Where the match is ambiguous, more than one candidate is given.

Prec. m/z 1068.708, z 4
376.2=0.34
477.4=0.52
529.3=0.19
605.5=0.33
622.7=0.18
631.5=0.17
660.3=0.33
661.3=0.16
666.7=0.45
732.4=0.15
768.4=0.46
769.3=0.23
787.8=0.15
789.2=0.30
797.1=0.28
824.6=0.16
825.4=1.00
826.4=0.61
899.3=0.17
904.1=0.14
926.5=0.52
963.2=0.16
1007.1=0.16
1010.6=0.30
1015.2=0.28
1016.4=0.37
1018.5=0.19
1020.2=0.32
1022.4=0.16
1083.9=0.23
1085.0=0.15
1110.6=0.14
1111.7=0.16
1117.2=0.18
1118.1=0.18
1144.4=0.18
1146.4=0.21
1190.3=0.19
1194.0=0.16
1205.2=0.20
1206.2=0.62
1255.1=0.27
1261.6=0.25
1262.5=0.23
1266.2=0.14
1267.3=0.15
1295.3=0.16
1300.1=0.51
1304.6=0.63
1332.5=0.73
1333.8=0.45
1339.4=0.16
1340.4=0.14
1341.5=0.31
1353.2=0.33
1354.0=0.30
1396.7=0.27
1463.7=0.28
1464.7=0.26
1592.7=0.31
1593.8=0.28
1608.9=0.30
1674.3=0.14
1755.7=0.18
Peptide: [+229.1629]-GELMENDQDAMEYS[+79.9663]S[+79.9663]EEEEVDLQTALTGYQTK[+229.1629]
Assignment confidence: very weak, 35%
Alternatives: [+229.1629]-GELMENDQDAMEYSS[+79.9663]EEEEVDLQT[+79.9663]ALTGYQTK[+229.1629] - very weak, 30%; [+229.1629]-GELMENDQDAMEYS[+79.9663]SEEEEVDLQT[+79.9663]ALTGYQTK[+229.1629] - very weak, 25%
The peaks do not settle the modification site.
Precursor neutral mass: 4270.803 Da
Interpreted peaks for the first candidate:
376.2=0.34 (y1)
477.4=0.52 (y2)
529.3=0.19 (b3)
605.5=0.33 (y3)
622.7=0.18 (?)
631.5=0.17 (?)
660.3=0.33 (b4)
661.3=0.16 (b4 isotope)
666.7=0.45 (?)
732.4=0.15 (b11^2+)
768.4=0.46 (y4)
769.3=0.23 (y4 isotope)
787.8=0.15 (?)
789.2=0.30 (?)
797.1=0.28 (?)
824.6=0.16 (?)
825.4=1.00 (y5)
826.4=0.61 (y5 isotope)
899.3=0.17 (?)
904.1=0.14 (?)
926.5=0.52 (y6)
963.2=0.16 (y15^2+)
1007.1=0.16 (?)
1010.6=0.30 (?)
1015.2=0.28 (?)
1016.4=0.37 (?)
1018.5=0.19 (b7)
1020.2=0.32 (?)
1022.4=0.16 (?)
1083.9=0.23 (?)
1085.0=0.15 (?)
1110.6=0.14 (y8)
1111.7=0.16 (?)
1117.2=0.18 (?)
1118.1=0.18 (?)
1144.4=0.18 (?)
1146.4=0.21 (b8)
1190.3=0.19 (?)
1194.0=0.16 (?)
1205.2=0.20 (?)
1206.2=0.62 (?)
1255.1=0.27 (?)
1261.6=0.25 (b9)
1262.5=0.23 (b9 isotope)
1266.2=0.14 (?)
1267.3=0.15 (?)
1295.3=0.16 (?)
1300.1=0.51 (?)
1304.6=0.63 (?)
1332.5=0.73 (b10)
1333.8=0.45 (?)
1339.4=0.16 (?)
1340.4=0.14 (?)
1341.5=0.31 (?)
1353.2=0.33 (b20^2+)
1354.0=0.30 (?)
1396.7=0.27 (?)
1463.7=0.28 (b11)
1464.7=0.26 (b11 isotope)
1592.7=0.31 (b12)
1593.8=0.28 (b12 isotope)
1608.9=0.30 (?)
1674.3=0.14 (?)
1755.7=0.18 (b13)

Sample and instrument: The origin of the sample is Homo sapiens. Sample conditions: strain: HEK293T; material: cells; extract: phosphopeptide enrichment (Fe-NTA); fraction: 4. Enzymatic digestion was performed using trypsin. Precursors were fragmented using CID; instrument: Orbitrap Fusion Lumos. Fragment m/z values are accurate only to about 0.5.